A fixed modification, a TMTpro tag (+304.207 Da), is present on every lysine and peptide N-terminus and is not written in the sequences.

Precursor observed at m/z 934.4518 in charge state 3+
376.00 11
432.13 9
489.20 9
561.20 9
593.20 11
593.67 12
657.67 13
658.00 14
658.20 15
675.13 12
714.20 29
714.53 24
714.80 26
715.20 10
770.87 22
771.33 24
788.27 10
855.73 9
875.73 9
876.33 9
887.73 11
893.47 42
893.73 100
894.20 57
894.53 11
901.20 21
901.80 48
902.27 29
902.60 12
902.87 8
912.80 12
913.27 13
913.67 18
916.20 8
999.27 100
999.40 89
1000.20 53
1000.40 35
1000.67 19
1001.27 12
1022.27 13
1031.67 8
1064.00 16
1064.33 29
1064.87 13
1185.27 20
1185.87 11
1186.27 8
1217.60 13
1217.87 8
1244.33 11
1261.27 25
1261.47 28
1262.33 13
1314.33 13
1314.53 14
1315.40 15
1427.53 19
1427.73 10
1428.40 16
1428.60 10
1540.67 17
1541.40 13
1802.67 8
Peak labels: 432.13 (y3) | 561.20 (y4) | 675.13 (y5) | 788.27 (y6) | 902.27 (y7) | 1261.47 (y10) | 1022.27 (b6) | 1314.53 (b8) | 1427.53 (b9) | 1540.67 (b10) | 770.87 (b10^2) | 1802.67 (b12) | 901.80 (b12^2) | 1064.33 (b15^2) | 1185.87 (b17^2) | 999.27 (y8 or y16^2) | 1262.33 (y10 isotope)
Match: EQQNAFYEILN[Deamidated]M[Oxidation]PNLNEEQR
Assignment confidence: less likely, 35%
Neutral mass: 2800.334 Da

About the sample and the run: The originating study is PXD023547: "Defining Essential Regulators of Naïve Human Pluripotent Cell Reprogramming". Species sampled: Homo sapiens. The study identifies regulators of human primed-to-naïve pluripotent stem cell reprogramming using a genome-wide CRISPR screen. The mass spectrometry part uses qPLEX-RIME to compare chromatin-bound interactors of the PRC1.3 subunit PCGF3 in primed cells, primed cells after 48 hours in 5i/L/A reprogramming medium, naïve cells and primed cells lacking PCGF3/5, multiplexed with TMT 16-plex. Sample conditions: material: pluripotent stem cell chromatin; extract: anti-PCGF3+5 chromatin immunoprecipitation (RIME). Digest: trypsin. The measurements used Orbitrap Fusion Lumos as the mass spectrometer and CID for fragmentation. MS2 resolution: low (0.5 m/z tolerance).